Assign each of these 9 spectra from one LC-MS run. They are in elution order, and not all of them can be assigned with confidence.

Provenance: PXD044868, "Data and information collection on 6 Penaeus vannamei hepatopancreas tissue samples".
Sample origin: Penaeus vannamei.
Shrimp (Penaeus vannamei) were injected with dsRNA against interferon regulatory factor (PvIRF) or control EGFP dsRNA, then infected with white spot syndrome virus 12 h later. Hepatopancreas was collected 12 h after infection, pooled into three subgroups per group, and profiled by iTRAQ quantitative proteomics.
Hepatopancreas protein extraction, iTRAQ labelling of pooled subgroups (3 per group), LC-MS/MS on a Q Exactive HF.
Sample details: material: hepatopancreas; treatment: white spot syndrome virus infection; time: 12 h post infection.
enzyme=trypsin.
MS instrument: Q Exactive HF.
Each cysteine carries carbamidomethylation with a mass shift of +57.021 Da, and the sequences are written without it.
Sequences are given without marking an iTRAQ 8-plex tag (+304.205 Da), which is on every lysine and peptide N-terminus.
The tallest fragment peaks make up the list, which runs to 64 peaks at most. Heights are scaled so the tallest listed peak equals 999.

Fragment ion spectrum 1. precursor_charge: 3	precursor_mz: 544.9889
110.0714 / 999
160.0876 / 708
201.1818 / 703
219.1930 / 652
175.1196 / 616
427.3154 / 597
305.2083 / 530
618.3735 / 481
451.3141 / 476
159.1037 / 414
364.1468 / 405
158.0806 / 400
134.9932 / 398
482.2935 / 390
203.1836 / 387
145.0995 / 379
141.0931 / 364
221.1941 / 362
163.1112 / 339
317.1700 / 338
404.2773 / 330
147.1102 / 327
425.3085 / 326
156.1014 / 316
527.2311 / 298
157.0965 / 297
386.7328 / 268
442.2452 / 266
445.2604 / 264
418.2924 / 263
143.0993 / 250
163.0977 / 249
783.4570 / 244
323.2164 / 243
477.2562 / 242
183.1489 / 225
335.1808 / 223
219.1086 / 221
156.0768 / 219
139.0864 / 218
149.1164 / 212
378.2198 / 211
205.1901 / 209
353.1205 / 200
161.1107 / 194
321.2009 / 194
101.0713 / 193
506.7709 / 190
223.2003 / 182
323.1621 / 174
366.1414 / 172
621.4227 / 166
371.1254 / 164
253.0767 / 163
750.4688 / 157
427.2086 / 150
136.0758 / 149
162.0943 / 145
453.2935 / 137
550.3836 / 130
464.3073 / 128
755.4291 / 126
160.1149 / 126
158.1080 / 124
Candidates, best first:
1) VVDHQEAKV: 75%
Ion assignments: immonium Q 101.0713, immonium H 110.0714, b4(2+) 378.2198, b1 404.2773, b5(2+) 442.2452, b6(2+) 506.7709, y2 550.3836, b3 618.3735, y3 621.4227, y4 750.4688, b4 755.4291

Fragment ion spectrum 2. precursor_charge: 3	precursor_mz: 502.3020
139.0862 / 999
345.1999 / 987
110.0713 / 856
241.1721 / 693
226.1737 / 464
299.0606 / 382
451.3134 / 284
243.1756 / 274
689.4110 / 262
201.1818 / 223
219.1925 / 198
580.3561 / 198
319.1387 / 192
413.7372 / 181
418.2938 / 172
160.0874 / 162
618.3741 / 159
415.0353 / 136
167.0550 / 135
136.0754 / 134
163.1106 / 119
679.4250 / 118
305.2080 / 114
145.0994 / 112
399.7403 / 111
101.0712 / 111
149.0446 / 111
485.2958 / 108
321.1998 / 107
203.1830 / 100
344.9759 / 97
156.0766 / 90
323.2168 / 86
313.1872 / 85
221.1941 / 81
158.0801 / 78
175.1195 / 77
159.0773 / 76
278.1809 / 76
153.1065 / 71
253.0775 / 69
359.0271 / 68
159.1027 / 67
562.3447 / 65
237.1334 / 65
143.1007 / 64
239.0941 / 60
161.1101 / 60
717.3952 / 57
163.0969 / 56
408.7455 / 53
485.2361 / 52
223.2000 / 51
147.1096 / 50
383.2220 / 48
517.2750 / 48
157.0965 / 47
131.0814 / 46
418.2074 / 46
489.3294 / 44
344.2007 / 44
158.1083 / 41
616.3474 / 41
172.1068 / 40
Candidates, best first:
1) GVVEHVEK: 95%
Mass error: -1.9 ppm; Protein match: Putative microtubule-associated protein futsch (C7M84_015400, A0A3R7SM39); Stretches of unproven order: G1-E4
Ion assignments: immonium H 110.0713, whole tag 305.2080, y4-H2O(2+) 399.7403, y4(2+) 408.7455, b5(2+) 413.7372, y1 451.3134, y2-H2O 562.3447, y2 580.3561, y3 679.4250, b4 689.4110

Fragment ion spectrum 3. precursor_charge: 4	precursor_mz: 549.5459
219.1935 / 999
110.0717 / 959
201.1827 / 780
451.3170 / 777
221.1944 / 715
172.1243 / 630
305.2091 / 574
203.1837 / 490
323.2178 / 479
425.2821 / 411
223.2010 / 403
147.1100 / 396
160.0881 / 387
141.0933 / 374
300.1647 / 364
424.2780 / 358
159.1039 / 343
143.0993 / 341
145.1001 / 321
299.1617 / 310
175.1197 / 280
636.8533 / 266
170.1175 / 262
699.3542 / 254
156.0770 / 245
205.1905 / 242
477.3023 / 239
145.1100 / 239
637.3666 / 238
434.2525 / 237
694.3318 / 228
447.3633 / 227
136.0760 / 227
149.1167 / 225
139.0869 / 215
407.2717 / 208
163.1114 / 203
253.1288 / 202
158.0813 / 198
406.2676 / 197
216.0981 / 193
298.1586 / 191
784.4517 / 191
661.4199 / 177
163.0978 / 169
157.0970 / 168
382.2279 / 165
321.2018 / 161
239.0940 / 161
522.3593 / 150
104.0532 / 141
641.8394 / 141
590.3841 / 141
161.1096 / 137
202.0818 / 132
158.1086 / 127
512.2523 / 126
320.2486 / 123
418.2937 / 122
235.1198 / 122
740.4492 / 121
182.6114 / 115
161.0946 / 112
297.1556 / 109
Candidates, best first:
1) ATLAHDACLSEDRK: 60%
Ion assignments: immonium H 110.0717, y1 451.3170, b2 477.3023, y10(3+) 512.2523, b3 590.3841, y8(2+) 641.8394, b4 661.4199, y9(2+) 699.3542

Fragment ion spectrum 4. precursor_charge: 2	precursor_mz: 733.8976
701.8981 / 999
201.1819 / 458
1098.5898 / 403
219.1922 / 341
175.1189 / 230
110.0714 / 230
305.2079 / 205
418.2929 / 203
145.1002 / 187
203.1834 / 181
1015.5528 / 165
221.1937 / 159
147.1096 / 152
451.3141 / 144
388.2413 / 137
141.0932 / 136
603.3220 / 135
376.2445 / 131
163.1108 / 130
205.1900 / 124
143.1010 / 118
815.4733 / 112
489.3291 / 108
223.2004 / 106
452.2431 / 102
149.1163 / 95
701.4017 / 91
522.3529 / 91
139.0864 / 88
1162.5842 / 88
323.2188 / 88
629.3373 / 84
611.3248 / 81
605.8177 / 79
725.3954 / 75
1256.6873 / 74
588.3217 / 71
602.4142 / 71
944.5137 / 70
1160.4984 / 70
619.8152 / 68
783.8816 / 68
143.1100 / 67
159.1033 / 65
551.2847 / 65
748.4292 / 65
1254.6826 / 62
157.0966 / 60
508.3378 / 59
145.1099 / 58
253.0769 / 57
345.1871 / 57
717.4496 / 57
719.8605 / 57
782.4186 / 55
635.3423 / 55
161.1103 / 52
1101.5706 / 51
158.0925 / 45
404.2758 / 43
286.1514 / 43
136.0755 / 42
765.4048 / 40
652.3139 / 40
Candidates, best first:
1) M[Oxidation]AELVGTAAGAR: 85%
Mass error: -4.0 ppm; Protein match: Gamma-interferon-inducible lysosomal thiol reductase (C7M84_018780, A0A423SGN1); Stretches of unproven order: G6-A11
Ion assignments: y1-NH3 158.0925, y1 175.1189, y3-NH3 286.1514, b1 452.2431, y7 603.3220, precursor-CH4SO(2+) 701.8981, precursor-NH3(2+) 725.3954, b4 765.4048, y9 815.4733, y10 944.5137, y11 1015.5528

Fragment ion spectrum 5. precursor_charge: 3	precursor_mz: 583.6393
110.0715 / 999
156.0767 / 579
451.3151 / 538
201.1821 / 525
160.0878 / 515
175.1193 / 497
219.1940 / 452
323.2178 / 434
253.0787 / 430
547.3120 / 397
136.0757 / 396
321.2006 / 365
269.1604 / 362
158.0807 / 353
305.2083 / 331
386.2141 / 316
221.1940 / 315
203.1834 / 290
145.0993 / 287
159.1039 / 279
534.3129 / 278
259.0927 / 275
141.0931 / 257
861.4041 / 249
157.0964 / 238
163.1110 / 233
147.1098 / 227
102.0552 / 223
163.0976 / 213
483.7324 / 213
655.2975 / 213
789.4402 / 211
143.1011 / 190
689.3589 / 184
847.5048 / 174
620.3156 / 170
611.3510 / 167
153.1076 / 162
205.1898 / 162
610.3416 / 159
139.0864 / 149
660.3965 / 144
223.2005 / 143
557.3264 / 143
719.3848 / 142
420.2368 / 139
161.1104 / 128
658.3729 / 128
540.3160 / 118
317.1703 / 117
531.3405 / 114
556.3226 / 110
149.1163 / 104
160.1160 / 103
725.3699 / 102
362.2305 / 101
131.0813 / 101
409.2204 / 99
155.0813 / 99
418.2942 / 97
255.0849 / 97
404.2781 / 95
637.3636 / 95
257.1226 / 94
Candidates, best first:
1) GANLEVGN[Deamidated]TENLGR: 70%
Ion assignments: immonium E 102.0552, y1 175.1193, b1 362.2305, b3 547.3120, b4 660.3965, y6 689.3589, b5 789.4402, y8 861.4041

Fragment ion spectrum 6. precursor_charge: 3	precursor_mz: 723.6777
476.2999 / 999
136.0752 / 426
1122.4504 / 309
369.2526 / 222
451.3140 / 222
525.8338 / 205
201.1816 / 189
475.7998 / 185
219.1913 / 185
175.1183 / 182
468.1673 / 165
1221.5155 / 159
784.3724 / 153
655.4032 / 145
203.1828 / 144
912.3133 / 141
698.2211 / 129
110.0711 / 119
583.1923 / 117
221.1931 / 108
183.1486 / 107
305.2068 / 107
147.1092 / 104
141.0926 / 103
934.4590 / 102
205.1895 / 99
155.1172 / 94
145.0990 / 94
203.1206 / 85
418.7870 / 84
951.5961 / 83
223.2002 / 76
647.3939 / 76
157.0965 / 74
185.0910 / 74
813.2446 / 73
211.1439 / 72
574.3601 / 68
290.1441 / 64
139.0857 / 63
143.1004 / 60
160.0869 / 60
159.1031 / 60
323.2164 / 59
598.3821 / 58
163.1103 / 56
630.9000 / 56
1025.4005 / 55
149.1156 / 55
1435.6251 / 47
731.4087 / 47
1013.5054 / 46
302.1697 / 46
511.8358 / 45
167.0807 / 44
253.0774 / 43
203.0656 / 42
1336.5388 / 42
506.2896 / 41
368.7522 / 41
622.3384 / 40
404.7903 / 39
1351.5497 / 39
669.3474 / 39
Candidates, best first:
1) SNYDYSDSDYGFK: 95%
Mass error: -2.2 ppm; Stretches of unproven order: S1-Y3, Y5-D9
Ion assignments: immonium Y 136.0752, y1 451.3140, y2 598.3821, y3 655.4032, b3 669.3474, b4 784.3724, b9 1351.5497

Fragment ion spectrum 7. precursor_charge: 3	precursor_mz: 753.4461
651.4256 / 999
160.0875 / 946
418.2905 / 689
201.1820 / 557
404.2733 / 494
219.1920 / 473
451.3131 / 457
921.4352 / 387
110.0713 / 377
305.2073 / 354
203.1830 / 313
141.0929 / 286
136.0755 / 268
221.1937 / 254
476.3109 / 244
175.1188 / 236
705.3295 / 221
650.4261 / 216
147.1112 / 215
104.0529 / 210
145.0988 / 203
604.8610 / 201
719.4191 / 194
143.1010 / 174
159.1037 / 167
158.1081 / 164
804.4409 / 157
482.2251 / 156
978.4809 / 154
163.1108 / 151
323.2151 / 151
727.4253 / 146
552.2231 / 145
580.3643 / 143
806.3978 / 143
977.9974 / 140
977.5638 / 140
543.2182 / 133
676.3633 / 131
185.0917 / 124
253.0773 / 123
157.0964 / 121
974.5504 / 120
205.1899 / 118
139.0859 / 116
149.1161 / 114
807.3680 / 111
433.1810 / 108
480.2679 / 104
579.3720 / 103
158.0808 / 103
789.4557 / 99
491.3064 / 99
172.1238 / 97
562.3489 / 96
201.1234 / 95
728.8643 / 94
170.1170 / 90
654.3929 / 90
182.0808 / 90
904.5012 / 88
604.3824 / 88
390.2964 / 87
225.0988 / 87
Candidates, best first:
1) KVDWAVSHFEK: 60%
Ion assignments: immonium H 110.0713, y1 451.3131, b3(2+) 476.3109, y2-H2O 562.3489, y2 580.3643, b5(2+) 604.8610, b6(2+) 654.3929, y3 727.4253, b10(2+) 904.5012

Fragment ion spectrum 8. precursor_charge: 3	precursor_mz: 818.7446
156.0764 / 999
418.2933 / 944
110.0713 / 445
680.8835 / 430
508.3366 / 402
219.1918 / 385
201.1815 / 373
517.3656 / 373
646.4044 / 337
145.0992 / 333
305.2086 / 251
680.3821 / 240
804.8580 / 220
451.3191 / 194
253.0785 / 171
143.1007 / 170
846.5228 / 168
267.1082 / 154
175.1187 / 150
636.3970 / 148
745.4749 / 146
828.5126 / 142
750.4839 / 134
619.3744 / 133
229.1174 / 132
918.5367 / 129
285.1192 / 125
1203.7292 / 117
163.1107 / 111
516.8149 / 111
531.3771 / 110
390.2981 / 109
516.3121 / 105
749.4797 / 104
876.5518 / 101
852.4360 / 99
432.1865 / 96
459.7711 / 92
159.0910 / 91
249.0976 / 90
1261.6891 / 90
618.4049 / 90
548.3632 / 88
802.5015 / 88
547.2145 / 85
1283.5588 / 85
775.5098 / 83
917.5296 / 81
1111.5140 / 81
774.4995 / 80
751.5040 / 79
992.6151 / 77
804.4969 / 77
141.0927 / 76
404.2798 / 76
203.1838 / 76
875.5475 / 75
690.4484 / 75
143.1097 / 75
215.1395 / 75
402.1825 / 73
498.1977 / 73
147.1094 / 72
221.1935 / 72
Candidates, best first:
1) LLDVTPPMGDGADTW[Oxidation]NYLR: 35%
2) LLDVTPPM[Oxidation]GDGADTWNYLR: 35%
3) LLDVTP[Oxidation]PMGDGADTWNYLR: 5%
4) LLDVTPP[Oxidation]MGDGADTWNYLR: 5%
Ion assignments, taking the likeliest candidate: immonium W 159.0910, y1 175.1187, a1 390.2981, b1 418.2933, PPMGD internal 498.1977, b2 531.3771, a3 618.4049, b3 646.4044, b4 745.4749, y14(2+) 804.8580, b5-H2O 828.5126, b5 846.5228, y9 1111.5140, y11 1283.5588

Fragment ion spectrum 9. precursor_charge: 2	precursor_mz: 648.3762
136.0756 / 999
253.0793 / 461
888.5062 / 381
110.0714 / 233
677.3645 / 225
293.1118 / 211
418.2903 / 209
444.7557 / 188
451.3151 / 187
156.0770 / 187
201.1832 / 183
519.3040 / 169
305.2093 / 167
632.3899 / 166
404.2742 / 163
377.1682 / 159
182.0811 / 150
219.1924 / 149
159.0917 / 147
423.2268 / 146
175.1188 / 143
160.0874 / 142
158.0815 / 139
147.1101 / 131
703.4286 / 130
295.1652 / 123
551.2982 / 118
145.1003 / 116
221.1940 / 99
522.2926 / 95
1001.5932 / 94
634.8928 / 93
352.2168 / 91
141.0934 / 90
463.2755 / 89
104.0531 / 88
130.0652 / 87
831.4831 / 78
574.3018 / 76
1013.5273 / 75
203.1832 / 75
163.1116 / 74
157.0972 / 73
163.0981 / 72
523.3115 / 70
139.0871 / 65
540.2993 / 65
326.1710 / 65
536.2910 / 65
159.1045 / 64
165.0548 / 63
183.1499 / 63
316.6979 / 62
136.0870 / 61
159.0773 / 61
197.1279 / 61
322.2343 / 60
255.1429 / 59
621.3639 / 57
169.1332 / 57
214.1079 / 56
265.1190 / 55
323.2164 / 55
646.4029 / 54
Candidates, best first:
1) VDLAQGLLY: 99%
Mass error: -4.7 ppm; Protein match: FAD-binding PCMH-type domain-containing protein (C7M84_017304, A0A3R7PZQ0); Stretches of unproven order: none
Ion assignments: immonium Y 136.0756, y1 182.0811, y2 295.1652, whole tag 305.2093, b1 404.2742, b2 519.3040, b3 632.3899, b4 703.4286, b5 831.4831, b6 888.5062, b7 1001.5932